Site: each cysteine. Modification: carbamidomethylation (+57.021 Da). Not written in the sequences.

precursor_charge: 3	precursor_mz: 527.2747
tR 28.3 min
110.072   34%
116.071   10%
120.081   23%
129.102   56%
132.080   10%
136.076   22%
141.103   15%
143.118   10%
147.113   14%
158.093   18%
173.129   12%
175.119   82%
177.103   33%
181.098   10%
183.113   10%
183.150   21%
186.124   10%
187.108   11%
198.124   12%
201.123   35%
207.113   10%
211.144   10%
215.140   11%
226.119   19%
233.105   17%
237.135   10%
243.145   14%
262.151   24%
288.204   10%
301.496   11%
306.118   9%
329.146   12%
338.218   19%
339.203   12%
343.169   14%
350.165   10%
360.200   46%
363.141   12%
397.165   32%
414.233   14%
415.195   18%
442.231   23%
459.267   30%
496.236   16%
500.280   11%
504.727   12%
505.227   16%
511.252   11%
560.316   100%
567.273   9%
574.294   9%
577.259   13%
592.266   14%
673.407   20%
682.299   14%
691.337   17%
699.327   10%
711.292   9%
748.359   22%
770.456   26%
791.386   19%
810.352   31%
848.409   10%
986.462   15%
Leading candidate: VCHVADQPLTVGQR
Confidence: 99%
Modifications: only the fixed ones
Monoisotopic mass: 1578.7937 Da
Precursor mass error: +5.4 ppm
Bond coverage: 10 of 13
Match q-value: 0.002
Peptide ends: one end was not made by the enzyme
Stretches of unproven order: V1-H3, G12-Q13
Matched peaks: 175.119 is y1 +R, 360.200 is y3 +GQ, 459.267 is y4 +V, 560.316 is y5 +T, 673.407 is y6 +L, 770.456 is y7 +P, 397.165 is b3 +VCH, 496.236 is b4 +V, 567.273 is b5 +A, 682.299 is b6 +D, 810.352 is b7 +Q, 158.093 is y1-NH3, 343.169 is y3-NH3, 339.203 is internal-QPL, 110.072 is imm. H

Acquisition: Organism(s): Streptomyces peucetius subsp. caesius. Proteins were digested with trypsin. Instrument and fragmentation method: Q Exactive HF, HCD.